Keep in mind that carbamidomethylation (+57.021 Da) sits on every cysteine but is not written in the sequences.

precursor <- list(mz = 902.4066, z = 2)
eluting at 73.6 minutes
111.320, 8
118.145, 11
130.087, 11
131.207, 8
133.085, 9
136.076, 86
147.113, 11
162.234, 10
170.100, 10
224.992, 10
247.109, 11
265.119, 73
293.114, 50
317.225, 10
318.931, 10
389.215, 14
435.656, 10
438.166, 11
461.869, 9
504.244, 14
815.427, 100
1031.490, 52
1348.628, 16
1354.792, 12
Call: EYYSTESEPLTN[Deamidated]GGQK, 0.90
Mods: deamidation on N12
Elemental formula: C77H114N18O32
Share of listed intensity explained: 68%
Protein match: Bridge-like lipid transfer protein family member 3B (BLTP3B, A0JNW5)
Taxon: Homo sapiens
Annotation:
147.113 y1
389.215 y4
504.244 y5
815.427 y8
1348.628 y13
293.114 b2
130.087 y1-NH3
438.166 b3-H2O
265.119 a2
136.076 immonium Y

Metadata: The sample was obtained from Homo sapiens. The sample: method: Q Exactive, LC-MS/MS. Proteolysis was carried out with trypsin. Fragmented using HCD.